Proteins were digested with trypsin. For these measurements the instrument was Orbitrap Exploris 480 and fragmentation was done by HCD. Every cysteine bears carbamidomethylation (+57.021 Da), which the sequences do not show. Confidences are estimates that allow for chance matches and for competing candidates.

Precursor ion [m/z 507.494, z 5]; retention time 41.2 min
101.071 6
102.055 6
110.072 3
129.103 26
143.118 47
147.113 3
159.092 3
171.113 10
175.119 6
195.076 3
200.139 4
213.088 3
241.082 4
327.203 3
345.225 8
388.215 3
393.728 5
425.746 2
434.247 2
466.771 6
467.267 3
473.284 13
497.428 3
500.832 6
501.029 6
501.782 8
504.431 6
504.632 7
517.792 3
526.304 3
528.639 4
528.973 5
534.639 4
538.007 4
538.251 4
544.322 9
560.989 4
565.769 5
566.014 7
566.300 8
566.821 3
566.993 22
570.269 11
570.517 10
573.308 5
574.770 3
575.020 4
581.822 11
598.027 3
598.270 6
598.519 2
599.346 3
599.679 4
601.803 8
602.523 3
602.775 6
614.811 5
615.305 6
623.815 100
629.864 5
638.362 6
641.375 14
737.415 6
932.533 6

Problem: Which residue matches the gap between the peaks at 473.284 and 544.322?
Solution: The gap amounts to 71.038; the matching residue is alanine (A) at residue mass 71.037.

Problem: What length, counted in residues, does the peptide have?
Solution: 24 amino acid residues.

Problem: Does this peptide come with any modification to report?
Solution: The answer is no.

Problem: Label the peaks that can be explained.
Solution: {"y1": 175.119, "y3": 345.225, "y4": 473.284, "y5": 544.322, "y6": 641.375, "y9": 932.533, "y9 2+": 466.771, "y12 2+": 629.864, "b2": 200.139, "b10 2+": 517.792, "b11 2+": 581.822, "b11 3+": 388.215, "b12 2+": 638.362, "b14 2+": 737.415, "b15 3+": 534.639, "b16 3+": 566.993, "b17 3+": 599.346, "b11-NH3 2+": 573.308, "int(PTK)": 327.203, "immonium Q": 101.071, "b17 3+ M+1": 599.679}

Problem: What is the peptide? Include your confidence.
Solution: KAPAQQNKPAQLPTKPPPPAQAVR - very high, 99%

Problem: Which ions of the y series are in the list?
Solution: y1, y3, y4, y5, y6, y9 and y12.